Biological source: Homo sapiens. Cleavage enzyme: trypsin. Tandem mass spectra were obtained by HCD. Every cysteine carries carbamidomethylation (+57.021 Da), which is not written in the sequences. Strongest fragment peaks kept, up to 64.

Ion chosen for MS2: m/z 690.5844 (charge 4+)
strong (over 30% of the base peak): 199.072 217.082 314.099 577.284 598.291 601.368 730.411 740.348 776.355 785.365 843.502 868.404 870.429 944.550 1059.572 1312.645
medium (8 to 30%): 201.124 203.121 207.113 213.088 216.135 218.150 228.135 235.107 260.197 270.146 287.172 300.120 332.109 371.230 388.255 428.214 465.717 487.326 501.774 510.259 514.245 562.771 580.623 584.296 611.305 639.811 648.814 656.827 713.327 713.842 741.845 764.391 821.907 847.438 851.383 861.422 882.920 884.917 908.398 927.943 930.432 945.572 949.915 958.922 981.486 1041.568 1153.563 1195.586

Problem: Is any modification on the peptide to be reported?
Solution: Modifications to report: none.

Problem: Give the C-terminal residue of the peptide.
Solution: K (lysine).

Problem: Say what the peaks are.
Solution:
m/z 260.197: y2 +LK
m/z 388.255: y3 +Q
m/z 487.326: y4 +V
m/z 601.368: y5 +N
m/z 730.411: y6 +E
m/z 843.502: y7 +L
m/z 944.550: y8 +T
m/z 1059.572: y9 +D
m/z 930.432: b9
m/z 465.717: b9^2
m/z 514.245: b10^2 +P
m/z 562.771: b11^2 +P
m/z 1195.586: b12 +A
m/z 598.291: b12^2
m/z 648.814: b13^2 +T
m/z 741.845: b15^2 +EG
m/z 785.365: b16^2 +S
m/z 908.398: b18^2 +MD
m/z 958.922: b19^2 +T
m/z 371.230: y3-NH3
m/z 1041.568: y9-H2O
m/z 639.811: b13-H2O^2
m/z 776.355: b16-H2O^2
m/z 949.915: b19-H2O^2
m/z 228.135: internal VQ
m/z 270.146: internal PAT

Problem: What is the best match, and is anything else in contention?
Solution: KEERDAGSGPPATEGSMDTLENVQLK
Certainty: near certain, 99%
Apparently also in the isolation window: DTDPDSKPFSLQETYEAK, 3+, precursor 690.99. Ions: b2 217.082, y2 218.150, b3 332.109, y4 510.259, y5 611.305, y6 740.348, y7 868.404, y8 981.486, y11 1312.645